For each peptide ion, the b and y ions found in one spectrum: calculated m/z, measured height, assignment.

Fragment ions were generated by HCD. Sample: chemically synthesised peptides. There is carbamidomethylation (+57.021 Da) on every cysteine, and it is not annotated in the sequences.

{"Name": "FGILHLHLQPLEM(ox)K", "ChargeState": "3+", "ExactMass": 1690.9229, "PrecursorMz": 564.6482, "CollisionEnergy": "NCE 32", "mz": [147.113, 205.097, 294.148, 317.167, 318.181, 409.737, 423.191, 431.265, 437.739, 466.279, 506.268, 530.309, 536.275, 562.810, 568.324, 578.835, 631.340, 633.328, 681.408, 687.882, 699.898, 761.386, 772.935, 818.467, 874.470, 931.551, 1011.529, 1059.610, 1124.613, 1261.672, 1269.747], "rel_int": [0.19, 0.56, 0.56, 0.25, 0.37, 0.28, 0.12, 0.03, 0.01, 0.16, 0.11, 0.43, 0.09, 0.12, 0.12, 0.05, 0.35, 1.00, 0.12, 0.35, 0.06, 0.05, 0.27, 0.19, 0.08, 0.12, 0.13, 0.10, 0.06, 0.01, 0.01], "annotation": ["y1", "b2", "y2", "y5++", "b3", "b7++", "y3", "b4", "y7++", "b8++", "y8++", "b9++", "y4", "y9++", "b5", "b10++", "y10++", "y5", "b6", "y11++", "b12++", "y6", "y13++", "b7", "y7", "b8", "y8", "b9", "y9", "y10", "b11"]}

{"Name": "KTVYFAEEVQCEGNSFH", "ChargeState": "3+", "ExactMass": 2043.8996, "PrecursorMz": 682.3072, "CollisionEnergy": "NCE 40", "mz": [156.077, 230.150, 303.145, 329.218, 355.697, 390.177, 492.282, 504.220, 561.242, 639.350, 690.284, 710.387, 839.430, 850.315, 968.472, 1067.541], "rel_int": [1.00, 0.03, 0.19, 0.05, 0.01, 0.11, 0.06, 0.04, 0.17, 0.09, 0.07, 0.08, 0.10, 0.10, 0.11, 0.01], "annotation": ["y1", "b2", "y2", "b3", "b6++", "y3", "b4", "y4", "y5", "b5", "y6", "b6", "b7", "y7", "b8", "b9"]}

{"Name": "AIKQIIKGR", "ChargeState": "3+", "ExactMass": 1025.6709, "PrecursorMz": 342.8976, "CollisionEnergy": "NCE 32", "mz": [175.119, 180.621, 185.128, 232.140, 237.163, 293.705, 313.223, 357.735, 360.235, 421.782, 441.282, 473.319, 478.324, 554.366, 586.404, 714.462, 842.557], "rel_int": [0.39, 0.02, 0.07, 0.43, 0.04, 0.02, 0.05, 0.06, 1.00, 0.39, 0.25, 0.75, 0.02, 0.07, 0.96, 0.77, 0.03], "annotation": ["y1", "y3++", "b2", "y2", "y4++", "y5++", "b3", "y6++", "y3", "y7++", "b4", "y4", "y8++", "b5", "y5", "y6", "y7"]}

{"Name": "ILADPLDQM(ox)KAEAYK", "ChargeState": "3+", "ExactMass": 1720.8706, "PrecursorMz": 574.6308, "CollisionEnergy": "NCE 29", "mz": [147.113, 227.175, 298.213, 310.176, 355.198, 381.213, 413.239, 510.256, 550.258, 581.293, 606.800, 655.326, 709.388, 712.840, 748.359, 804.901, 856.423, 866.462, 984.482, 1099.509, 1212.593, 1309.646], "rel_int": [0.06, 0.26, 0.02, 0.06, 0.01, 0.06, 0.02, 0.02, 0.03, 0.04, 0.03, 1.00, 0.02, 0.15, 0.48, 0.16, 0.02, 0.01, 0.05, 0.07, 0.01, 0.02], "annotation": ["y1", "b2", "b3", "y2", "y6++", "y3", "b4", "y4", "y9++", "y5", "y10++", "y11++", "y6", "y12++", "y13++", "y14++", "y7", "b8", "y8", "y9", "y10", "y11"]}

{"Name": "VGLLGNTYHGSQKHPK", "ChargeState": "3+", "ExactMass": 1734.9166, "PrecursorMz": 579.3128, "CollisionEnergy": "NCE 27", "mz": [147.113, 157.097, 244.166, 270.181, 381.224, 383.265, 459.749, 509.319, 541.281, 591.804, 648.826, 677.337, 678.357, 733.879, 746.886, 781.432, 790.421, 818.931, 918.490, 1182.601], "rel_int": [0.03, 0.07, 0.09, 0.22, 0.04, 0.04, 0.03, 0.01, 0.02, 0.03, 0.05, 1.00, 0.01, 0.77, 0.02, 0.04, 0.19, 0.69, 0.02, 0.01], "annotation": ["y1", "b2", "y2", "b3", "y3", "b4", "y8++", "y4", "y9++", "y10++", "y11++", "y12++", "b13++", "y13++", "b14++", "y7", "y14++", "y15++", "y8", "y10"]}

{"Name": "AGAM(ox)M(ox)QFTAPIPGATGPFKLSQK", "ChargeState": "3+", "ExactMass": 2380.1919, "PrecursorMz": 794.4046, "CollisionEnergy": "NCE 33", "mz": [129.066, 147.113, 200.103, 275.171, 347.138, 362.203, 424.255, 452.766, 475.287, 494.174, 503.290, 538.809, 567.319, 603.382, 615.846, 622.232, 720.914, 750.451, 769.301, 847.504, 880.491, 904.525, 941.386, 1005.573, 1076.610, 1133.631, 1151.522, 1230.684, 1440.821], "rel_int": [0.02, 0.10, 0.08, 0.03, 0.09, 0.09, 0.04, 0.05, 0.08, 0.05, 0.06, 0.06, 0.08, 0.06, 1.00, 0.07, 0.05, 0.02, 0.05, 0.14, 0.03, 0.20, 0.24, 0.14, 0.05, 0.11, 0.07, 0.66, 0.05], "annotation": ["b2", "y1", "b3", "y2", "b4", "y3", "y7++", "y8++", "y4", "b5", "y9++", "y10++", "y11++", "y5", "y12++", "b6", "y14++", "y6", "b7", "y7", "y17++", "y8", "b9", "y9", "y10", "y11", "b11", "y12", "y14"]}

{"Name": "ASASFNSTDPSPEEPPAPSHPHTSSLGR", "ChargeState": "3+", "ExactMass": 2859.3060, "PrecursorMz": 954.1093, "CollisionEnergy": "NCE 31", "mz": [159.076, 175.119, 230.114, 232.140, 317.146, 427.728, 519.289, 578.257, 588.299, 620.336, 623.818, 665.289, 672.344, 720.871, 785.392, 854.448, 881.364, 898.440, 941.956, 990.482, 1047.996, 1098.519, 1142.035, 1175.592, 1199.057, 1246.629, 1343.682, 1440.734], "rel_int": [0.07, 0.05, 0.02, 0.03, 0.06, 0.02, 0.05, 0.03, 0.16, 0.05, 0.03, 0.04, 0.09, 1.00, 0.02, 0.38, 0.06, 0.31, 0.05, 0.44, 0.04, 0.04, 0.05, 0.18, 0.03, 0.02, 0.09, 0.21], "annotation": ["b2", "y1", "b3", "y2", "b4", "y8++", "y5", "b6", "y11++", "y6", "y12++", "b7", "y13++", "y14++", "y15++", "y8", "b9", "y17++", "y18++", "y19++", "y20++", "y21++", "y22++", "y11", "y23++", "y12", "y13", "y14"]}